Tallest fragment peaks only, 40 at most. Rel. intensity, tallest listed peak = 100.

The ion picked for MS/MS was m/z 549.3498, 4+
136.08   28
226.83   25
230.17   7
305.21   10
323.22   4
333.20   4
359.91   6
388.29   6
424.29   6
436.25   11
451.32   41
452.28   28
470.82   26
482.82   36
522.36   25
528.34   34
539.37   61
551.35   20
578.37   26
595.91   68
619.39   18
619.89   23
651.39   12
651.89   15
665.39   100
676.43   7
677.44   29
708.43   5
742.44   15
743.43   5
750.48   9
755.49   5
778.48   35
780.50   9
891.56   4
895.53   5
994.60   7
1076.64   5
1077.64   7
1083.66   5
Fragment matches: 451.32 is y1, 522.36 is y2, 742.44 is y4, 482.82 is b3²⁺, 539.37 is b4²⁺, 595.91 is b5²⁺, 677.44 is b6²⁺, 755.49 is b8²⁺, 136.08 is imm. Y, 305.21 is cleaved tag
Interpretation: (+304.21)-K(+304.21)LNLLYVGYAK(+304.21)
Match confidence: near certain
Mods: a TMTpro tag on the N-terminus, a TMTpro tag on K1 and a TMTpro tag on K11; Elemental formula: C86[13C]21H175N17[15N]6O24; Calculated mass: 2193.3707 Da; Mass error: -0.3 ppm; Share of listed intensity explained: 40%; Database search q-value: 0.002

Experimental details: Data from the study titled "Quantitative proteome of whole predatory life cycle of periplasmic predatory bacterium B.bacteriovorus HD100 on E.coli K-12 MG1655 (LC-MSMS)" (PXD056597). Taxonomy: Bdellovibrio bacteriovorus HD100. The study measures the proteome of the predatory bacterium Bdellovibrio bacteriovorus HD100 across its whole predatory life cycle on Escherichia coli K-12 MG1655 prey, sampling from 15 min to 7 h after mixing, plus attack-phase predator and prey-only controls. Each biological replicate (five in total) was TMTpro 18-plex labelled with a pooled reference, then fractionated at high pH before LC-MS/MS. The sample: strain: HD100 and K-12 MG1655; material: cell pellet; genotype: wild type; medium: Ca/HEPES buffer. Digestion of the proteins employed trypsin. Analysis was carried out on Orbitrap Fusion Lumos.